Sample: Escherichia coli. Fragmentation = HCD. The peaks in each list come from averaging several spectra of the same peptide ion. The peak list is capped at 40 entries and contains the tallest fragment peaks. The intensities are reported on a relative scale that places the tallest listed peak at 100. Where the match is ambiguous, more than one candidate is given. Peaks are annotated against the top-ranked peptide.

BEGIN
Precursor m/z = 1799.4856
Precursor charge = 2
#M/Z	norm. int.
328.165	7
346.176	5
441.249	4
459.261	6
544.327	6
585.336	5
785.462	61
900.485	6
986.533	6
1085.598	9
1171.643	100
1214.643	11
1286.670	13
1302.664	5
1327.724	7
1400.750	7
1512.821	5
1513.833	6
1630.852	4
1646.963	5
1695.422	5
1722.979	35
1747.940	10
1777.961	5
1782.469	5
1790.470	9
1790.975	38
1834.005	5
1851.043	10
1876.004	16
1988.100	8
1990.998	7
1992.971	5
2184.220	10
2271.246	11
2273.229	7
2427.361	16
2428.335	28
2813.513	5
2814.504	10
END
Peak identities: 328.165 is PFT-H2O internal | 346.176 is PFT internal | 441.249 is b4-H2O | 459.261 is b4 | 544.327 is y4 | 785.462 is y6 | 900.485 is y7 | 986.533 is b9 | 1085.598 is b10 | 1171.643 is y10 | 1214.643 is b11 | 1286.670 is y11 | 1327.724 is b12 | 1512.821 is y13 | 1513.833 is y27(2+) | 1722.979 is y15 | 1747.940 is b16 | 1790.470 is p-H2O(2+) | 1790.975 is p-NH3(2+) | 1834.005 is y16-NH3 | 1851.043 is y16 | 1876.004 is b17 | 1988.100 is y17 | 2184.220 is y19 | 2271.246 is y20 | 2427.361 is b22 | 2428.335 is b22 13C | 2813.513 is b26 | 2814.504 is b26 13C
Ranking:
1. LPFTLATNQVEISPVHQPLLLDGTLDQLQQLR (prob. 99%)
Modifications: none
Elemental formula: C162H265N43O49
Intensity explained: 89%
Backbone bonds with an ion: 16 of 31
From protein: Oxidoreductase YdhF (ydhF, P76187)
Residues: 172-203
Stretches of unproven order: L1-T4, A6-Q9, P14-V15, P18-L19, G23-L25, Q27-L28, Q29-R32